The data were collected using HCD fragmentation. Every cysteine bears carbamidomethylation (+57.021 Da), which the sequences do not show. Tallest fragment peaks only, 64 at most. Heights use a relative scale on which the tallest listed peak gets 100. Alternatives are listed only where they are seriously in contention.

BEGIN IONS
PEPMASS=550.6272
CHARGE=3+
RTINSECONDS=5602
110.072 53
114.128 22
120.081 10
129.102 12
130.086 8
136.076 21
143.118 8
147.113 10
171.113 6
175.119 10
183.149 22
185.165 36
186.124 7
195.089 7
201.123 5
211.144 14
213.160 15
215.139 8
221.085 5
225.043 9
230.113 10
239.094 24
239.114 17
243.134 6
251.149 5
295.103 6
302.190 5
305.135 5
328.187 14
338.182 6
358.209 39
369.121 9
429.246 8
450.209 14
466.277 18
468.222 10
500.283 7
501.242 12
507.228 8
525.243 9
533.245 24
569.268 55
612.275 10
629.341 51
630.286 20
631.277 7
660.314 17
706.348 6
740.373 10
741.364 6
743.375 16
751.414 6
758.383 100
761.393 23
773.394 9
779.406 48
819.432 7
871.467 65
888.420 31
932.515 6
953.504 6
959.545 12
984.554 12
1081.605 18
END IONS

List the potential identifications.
{"HTQTTPLIEYYRK": "confident"}

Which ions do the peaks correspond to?
110.072 -> H immonium; 129.102 -> y1-H2O+; 130.086 -> y1-NH3+; 136.076 -> Y immonium; 147.113 -> y1+; 183.149 -> PL-CO internal; 211.144 -> PL internal; 215.139 -> IE-CO internal; 230.113 -> TQ internal; 239.114 -> b2+; 243.134 -> IE internal; 450.209 -> b4-H2O+; 466.277 -> y3+; 468.222 -> b4+; 569.268 -> b5+; 612.275 -> EYYR internal; 629.341 -> y4+; 740.373 -> y5-H2O+; 741.364 -> y5-NH3+; 743.375 -> b12-H2O++; 751.414 -> a7+; 758.383 -> y5+; 761.393 -> b7-H2O+; 779.406 -> b7+; 871.467 -> y6+; 984.554 -> y7+; 1081.605 -> y8+

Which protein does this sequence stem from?
Adenylate kinase 2, mitochondrial (AK2, P54819), residues 191 to 203.

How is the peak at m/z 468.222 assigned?
What appears at m/z 468.222 is b4+, namely the first 4 residues (HTQT), charge 1+.